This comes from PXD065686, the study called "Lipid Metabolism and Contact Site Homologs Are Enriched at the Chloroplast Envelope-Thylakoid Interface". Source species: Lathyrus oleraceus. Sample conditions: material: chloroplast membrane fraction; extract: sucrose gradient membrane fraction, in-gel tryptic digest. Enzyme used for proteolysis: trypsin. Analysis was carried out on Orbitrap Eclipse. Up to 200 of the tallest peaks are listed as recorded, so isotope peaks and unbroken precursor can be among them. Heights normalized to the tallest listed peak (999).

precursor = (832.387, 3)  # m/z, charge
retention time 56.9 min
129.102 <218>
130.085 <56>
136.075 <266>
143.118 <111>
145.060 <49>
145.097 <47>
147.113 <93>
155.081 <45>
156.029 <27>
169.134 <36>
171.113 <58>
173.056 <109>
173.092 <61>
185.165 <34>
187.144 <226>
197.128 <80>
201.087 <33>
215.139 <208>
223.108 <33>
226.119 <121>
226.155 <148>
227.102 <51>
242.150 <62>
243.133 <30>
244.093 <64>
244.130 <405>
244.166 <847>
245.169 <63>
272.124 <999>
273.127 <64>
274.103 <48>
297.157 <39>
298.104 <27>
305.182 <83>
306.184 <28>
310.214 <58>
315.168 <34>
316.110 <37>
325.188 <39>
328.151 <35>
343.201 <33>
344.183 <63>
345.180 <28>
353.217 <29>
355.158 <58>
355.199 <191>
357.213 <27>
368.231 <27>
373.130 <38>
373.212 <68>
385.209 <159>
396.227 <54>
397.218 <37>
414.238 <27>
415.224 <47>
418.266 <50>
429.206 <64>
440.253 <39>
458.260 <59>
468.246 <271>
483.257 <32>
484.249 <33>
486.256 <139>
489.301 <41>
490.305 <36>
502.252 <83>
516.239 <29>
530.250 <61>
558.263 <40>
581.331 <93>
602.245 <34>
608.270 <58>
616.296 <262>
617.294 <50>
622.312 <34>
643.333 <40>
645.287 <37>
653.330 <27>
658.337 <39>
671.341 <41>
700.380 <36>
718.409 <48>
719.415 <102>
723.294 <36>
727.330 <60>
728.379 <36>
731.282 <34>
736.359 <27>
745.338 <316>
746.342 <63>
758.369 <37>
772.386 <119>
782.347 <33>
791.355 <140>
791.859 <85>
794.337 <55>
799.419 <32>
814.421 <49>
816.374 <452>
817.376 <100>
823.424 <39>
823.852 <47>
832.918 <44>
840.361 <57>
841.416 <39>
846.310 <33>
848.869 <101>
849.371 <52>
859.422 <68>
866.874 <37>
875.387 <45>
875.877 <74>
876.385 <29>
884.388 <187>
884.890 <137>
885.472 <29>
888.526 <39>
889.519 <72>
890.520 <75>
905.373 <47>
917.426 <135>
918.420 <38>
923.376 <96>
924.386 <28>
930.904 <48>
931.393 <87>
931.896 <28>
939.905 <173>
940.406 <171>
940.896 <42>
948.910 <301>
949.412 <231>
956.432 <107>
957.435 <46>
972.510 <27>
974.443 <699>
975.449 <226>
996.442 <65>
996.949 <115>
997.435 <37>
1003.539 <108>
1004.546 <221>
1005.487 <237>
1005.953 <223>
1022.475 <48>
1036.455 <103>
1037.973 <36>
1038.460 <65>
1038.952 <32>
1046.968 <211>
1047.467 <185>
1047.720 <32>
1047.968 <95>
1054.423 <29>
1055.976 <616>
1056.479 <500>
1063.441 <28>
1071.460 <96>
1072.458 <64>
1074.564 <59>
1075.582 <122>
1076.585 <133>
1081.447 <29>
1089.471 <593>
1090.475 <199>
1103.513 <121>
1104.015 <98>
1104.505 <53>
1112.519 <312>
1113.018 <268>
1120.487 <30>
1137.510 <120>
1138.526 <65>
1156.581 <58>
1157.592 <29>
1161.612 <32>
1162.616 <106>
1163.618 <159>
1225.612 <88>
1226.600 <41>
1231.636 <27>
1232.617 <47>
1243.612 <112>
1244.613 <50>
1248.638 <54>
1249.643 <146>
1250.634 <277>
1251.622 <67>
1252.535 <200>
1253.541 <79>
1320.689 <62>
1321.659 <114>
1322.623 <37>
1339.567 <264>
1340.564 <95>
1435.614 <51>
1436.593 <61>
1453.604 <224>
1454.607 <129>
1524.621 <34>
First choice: DGVITLEADKNSYDGTAENEEPK
Conf.: almost certain, 99%
Molecular formula: C104H163N27O44 | Theoretical neutral mass: 2494.1347 Da | Intensity explained: 70% | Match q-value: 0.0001 | Residues the ladder does not order: D1-G2
Fragment matches:
129.102: y1-H2O
130.085: y1-NH3
136.075: Y immonium
145.060: a2
145.097: internal TA-CO
147.113: y1
155.081: internal TA-H2O
173.056: b2
173.092: internal TA
187.144: internal IT-CO
197.128: internal IT-H2O
201.087: internal EA
215.139: internal IT
226.155: y2-H2O
227.102: internal EP
243.133: internal LE
244.093: internal EN
244.130: a3
244.166: y2
245.169: y2+i
272.124: b3
273.127: b3+i
274.103: internal DGT
315.168: internal ADK
344.183: internal TLE
355.199: y3-H2O
357.213: a4
373.212: y3
385.209: b4
429.206: internal ADKN
458.260: a5
468.246: b5-H2O
486.256: b5
502.252: y4
581.331: b6-H2O
616.296: y5
617.294: y5+i
622.312: b12²⁺
727.330: y6-H2O
728.379: b7
745.338: y6
746.342: y6+i
782.347: y14-H2O²⁺
791.355: y14²⁺
791.859: y14²⁺+i
799.419: b8
816.374: y7
817.376: y7+i
840.361: y15-NH3²⁺
848.869: y15²⁺
849.371: y15²⁺+i
875.387: y16-H2O²⁺
875.877: y16-NH3²⁺
876.385: y16-NH3²⁺+i
884.388: y16²⁺
884.890: y16²⁺+i
917.426: y8
939.905: y17-H2O²⁺
940.406: y17-H2O²⁺+i
948.910: y17²⁺
949.412: y17²⁺+i
956.432: y9-H2O
957.435: y9-H2O+i
974.443: y9
975.449: y9+i
996.442: y18-H2O²⁺
996.949: y18-H2O²⁺+i
1046.968: y19-H2O²⁺
1047.467: y19-H2O²⁺+i
1047.968: y19-H2O²⁺+2i
1055.976: y19²⁺
1056.479: y19²⁺+i
1071.460: y10-H2O
1072.458: y10-H2O+i
1089.471: y10
1090.475: y10+i
1103.513: y20-H2O²⁺
1104.015: y20-H2O²⁺+i
1112.519: y20²⁺
1113.018: y20²⁺+i
1156.581: b11
1157.592: b11+i
1225.612: b12-H2O
1226.600: b12-NH3
1243.612: b12
1244.613: b12+i
1252.535: y11
1253.541: y11+i
1339.567: y12
1340.564: y12+i
1436.593: y13-NH3
1453.604: y13
1454.607: y13+i